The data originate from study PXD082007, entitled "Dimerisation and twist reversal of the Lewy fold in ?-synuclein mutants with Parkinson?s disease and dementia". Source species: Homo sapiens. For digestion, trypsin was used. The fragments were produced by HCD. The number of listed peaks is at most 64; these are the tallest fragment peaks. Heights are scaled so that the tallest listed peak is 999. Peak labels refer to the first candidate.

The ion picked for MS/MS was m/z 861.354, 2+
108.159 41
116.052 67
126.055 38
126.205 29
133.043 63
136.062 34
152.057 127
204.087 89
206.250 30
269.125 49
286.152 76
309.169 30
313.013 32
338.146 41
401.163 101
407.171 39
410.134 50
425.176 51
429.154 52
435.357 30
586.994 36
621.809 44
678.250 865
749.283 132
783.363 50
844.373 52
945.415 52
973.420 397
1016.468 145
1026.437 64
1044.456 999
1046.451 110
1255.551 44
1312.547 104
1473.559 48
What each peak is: 410.134 [y4]; 678.250 [y8]; 749.283 [y9]; 401.163 [b4]; 844.373 [b8]; 973.420 [b9]; 1044.456 [b10]; 1255.551 [b13]; 1026.437 [b10-H2O]; 1016.468 [a10]; 269.125 [int(PGGG)]; 286.152 [int(RE)]; 429.154 [int(PGGGC[Carbamidomethyl])]; 133.043 [Imm-C(cam)]
First choice: AAEEARESEAPGGGC[Carbamidomethyl]SSG
Confidence in the match: good
Formula: C65H104N22O31S | Intensity explained: 73% | Neutral mass: 1720.693 Da | Peptide ends: one end was not made by the enzyme | Order not fixed by the main ion series: A1-E4, A5-S8, P11-G13, C15-G18